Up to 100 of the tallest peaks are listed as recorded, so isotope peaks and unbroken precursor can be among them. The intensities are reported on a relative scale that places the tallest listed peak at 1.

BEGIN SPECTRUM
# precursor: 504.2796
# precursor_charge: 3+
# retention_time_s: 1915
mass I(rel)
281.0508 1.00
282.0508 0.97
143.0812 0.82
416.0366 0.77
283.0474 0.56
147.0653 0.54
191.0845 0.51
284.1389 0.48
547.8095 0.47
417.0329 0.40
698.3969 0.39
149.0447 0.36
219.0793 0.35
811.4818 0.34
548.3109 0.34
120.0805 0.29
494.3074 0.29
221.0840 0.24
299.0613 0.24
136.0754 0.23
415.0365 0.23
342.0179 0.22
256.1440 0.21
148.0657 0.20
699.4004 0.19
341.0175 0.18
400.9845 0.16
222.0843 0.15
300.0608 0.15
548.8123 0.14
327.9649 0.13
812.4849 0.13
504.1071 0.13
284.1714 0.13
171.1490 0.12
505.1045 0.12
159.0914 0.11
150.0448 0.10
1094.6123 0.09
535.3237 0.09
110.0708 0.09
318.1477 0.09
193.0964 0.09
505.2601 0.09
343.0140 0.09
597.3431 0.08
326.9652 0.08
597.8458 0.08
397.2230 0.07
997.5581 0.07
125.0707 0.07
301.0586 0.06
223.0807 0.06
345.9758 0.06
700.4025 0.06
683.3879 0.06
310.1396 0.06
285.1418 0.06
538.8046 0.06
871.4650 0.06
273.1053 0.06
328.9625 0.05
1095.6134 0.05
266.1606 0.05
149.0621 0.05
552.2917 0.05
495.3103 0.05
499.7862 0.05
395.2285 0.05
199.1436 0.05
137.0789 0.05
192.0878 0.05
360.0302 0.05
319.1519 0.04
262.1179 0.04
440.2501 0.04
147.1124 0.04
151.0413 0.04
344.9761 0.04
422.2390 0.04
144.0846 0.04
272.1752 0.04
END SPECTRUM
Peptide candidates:
1. SMVVPWIGFPLHK: firm
Elemental formula: C74H111N17O15S
Precursor error: +0.2 ppm
Matched intensity: 31%
Bonds covered: 9 of 12
Organism: Escherichia coli
Cleavage: one end was not made by the enzyme
Order not fixed by the main ion series: S1-M2, G8-F9, P10-L11
What each peak is: y1 (147.1124), y2 (284.1714), y4 (494.3074), y6 (698.3969), y7 (811.4818), y8 (997.5581), y9 (1094.6123), y9(2+) (547.8095), y10(2+) (597.3431), b2 (219.0793), b3 (318.1477), y2-H2O (266.1606), a2 (191.0845), internal PWI (397.2230), Imm-H (110.0708), Imm-F (120.0805), Imm-W (159.0914), a2 isotope (192.0878), b3 isotope (319.1519), y4 isotope (495.3103), y9(2+) isotope (548.3109), y9(2+) 2nd isotope (548.8123), y10(2+) isotope (597.8458), y6 isotope (699.4004), y6 2nd isotope (700.4025), y7 isotope (812.4849), y9 isotope (1095.6134)

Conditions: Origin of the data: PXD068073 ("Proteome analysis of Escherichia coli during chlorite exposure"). The sample was prepared from Escherichia coli. Proteins were proteolysed with trypsin. What were the spectra measured on? Orbitrap Astral.